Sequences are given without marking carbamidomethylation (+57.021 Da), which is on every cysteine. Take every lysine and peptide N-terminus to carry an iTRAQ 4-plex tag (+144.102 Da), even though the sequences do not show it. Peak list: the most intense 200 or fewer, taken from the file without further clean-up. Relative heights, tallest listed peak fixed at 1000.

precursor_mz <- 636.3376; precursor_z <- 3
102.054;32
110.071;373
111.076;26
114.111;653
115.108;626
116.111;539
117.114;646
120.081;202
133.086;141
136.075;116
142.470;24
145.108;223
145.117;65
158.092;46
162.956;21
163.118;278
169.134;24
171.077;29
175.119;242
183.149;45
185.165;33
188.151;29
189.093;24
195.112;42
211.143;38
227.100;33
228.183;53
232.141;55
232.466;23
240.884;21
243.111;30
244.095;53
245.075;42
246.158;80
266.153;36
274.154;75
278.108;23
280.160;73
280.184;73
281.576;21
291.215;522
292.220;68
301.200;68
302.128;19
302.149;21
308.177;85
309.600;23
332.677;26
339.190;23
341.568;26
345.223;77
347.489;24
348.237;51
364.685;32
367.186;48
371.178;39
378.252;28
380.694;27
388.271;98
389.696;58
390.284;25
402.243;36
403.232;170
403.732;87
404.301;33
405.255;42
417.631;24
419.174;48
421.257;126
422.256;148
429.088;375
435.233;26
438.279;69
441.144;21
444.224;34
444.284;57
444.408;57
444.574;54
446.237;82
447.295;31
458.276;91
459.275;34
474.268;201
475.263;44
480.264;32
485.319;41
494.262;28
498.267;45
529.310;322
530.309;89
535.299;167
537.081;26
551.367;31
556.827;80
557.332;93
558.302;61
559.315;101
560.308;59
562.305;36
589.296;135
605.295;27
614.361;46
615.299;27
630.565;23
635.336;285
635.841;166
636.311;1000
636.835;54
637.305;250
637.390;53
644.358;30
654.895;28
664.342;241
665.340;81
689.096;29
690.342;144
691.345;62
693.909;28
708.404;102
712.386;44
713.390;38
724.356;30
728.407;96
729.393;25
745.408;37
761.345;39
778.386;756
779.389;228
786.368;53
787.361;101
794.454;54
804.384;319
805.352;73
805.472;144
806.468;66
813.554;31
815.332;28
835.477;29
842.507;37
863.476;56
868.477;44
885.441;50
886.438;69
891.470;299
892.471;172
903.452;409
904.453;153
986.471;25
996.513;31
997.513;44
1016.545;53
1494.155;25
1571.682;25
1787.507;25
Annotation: y1 at 175.12, y2 at 232.14, y3 at 345.22, y4 at 474.27, y5 at 589.30, y6 at 690.34, y7 at 804.38, y8 at 903.45, y9 at 1016.55, b1 at 308.18, b2 at 421.26, b3 at 535.30, b4 at 664.34, b5 at 778.39, b6 at 891.47, y1-NH3 at 158.09, y7-H2O at 786.37, y7-NH3 at 787.36, y8-H2O at 885.44, y8-NH3 at 886.44, a6 at 863.48, int. NE at 244.10, int. DE at 245.08, imm. E at 102.05, imm. Y at 136.08, intact tag at 145.11, tag reporter at 114.11, tag reporter at 115.11, tag reporter at 116.11, tag reporter at 117.11, y4 iso1 at 475.26, b4 iso1 at 665.34, y6 iso1 at 691.35, b5 iso1 at 779.39, b6 iso1 at 892.47, y8 iso1 at 904.45
ID: YINENLIVNTDELGR
Est. probability: 0.99
Monoisotopic mass: 1905.9918 Da
Precursor error: -0.4 ppm
Matched intensity: 45%
Backbone bonds with an ion: 14 of 14
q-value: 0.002
From protein: T-complex protein 1 subunit alpha (TCP1, P17987)
Position in protein: 131-145
Protein's organism: Homo sapiens
Measured neutral mass: 1905.991 Da

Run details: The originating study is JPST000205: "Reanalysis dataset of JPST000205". The sample originates from Homo sapiens. Experimental condition: strain: HCT116; material: cells; health: colorectal cancer; itraq mix: metastatic clone (116, 117) vs non-metastatic parent clone (114, 115). Digested with trypsin. Acquired on LTQ Orbitrap Velos.